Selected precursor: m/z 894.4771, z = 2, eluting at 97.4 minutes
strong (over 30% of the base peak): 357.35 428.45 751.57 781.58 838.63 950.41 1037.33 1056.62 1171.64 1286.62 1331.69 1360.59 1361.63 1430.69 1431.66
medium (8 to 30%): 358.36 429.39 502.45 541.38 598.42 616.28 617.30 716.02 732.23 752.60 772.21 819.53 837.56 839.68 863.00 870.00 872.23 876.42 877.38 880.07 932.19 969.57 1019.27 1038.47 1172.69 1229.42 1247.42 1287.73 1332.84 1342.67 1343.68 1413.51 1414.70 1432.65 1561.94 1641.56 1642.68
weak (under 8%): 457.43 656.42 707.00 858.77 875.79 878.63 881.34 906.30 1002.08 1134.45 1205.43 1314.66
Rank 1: LIMVC[Carbamidomethyl]DSMSPIIAPIK
Reliability: 99%
Other candidates: none
Formula: C79H138N18O22S3 | Calculated mass: 1786.9395 Da | Precursor error: +0.1 ppm | Matched intensity: 74% | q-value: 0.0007 | Organism: Saccharomyces cerevisiae | Neutral mass: 1786.940 Da
Fragment annotation: y3 357.35, y4 428.45, y5 541.38, y7 751.57, y8 838.63, y9 969.57, y10 1056.62, y11 1171.64, y12 1331.69, y13 1430.69, y13^2 716.02, y14^2 781.58, b4 457.43, b5 617.30, b6 732.23, b7 819.53, b8 950.41, b9 1037.33, b10 1134.45, b12 1360.59, b13 1431.66, y12-NH3 1314.66, y13-H2O^2 707.00, b12-H2O 1342.67, y4 13C 429.39, y7 13C 752.60, y8 13C 839.68, b9 13C 1038.47, y11 13C 1172.69, y12 13C 1332.84, b12-H2O 13C 1343.68, b12 13C 1361.63, b13 13C 1432.65

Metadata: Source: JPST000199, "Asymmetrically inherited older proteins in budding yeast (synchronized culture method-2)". The sample derives from Saccharomyces cerevisiae. The study seeks yeast proteins whose older copies are preferentially retained by mother cells at division, which may contribute to replicative aging. Virgin G1 cells were grown through one synchronized cycle while newly synthesized proteins were labelled with stable-isotope amino acids; mother and daughter cells were then separated and their proteomes analysed in three datasets, each fractionated. Experimental condition: run type: fraction series; material: mother cells; time: one synchronized cell cycle from virgin G1 cells; fraction: 11. Cleaved with trypsin. Mass spectrometer: LTQ Orbitrap. Expect fragment mass errors of up to 0.5 m/z.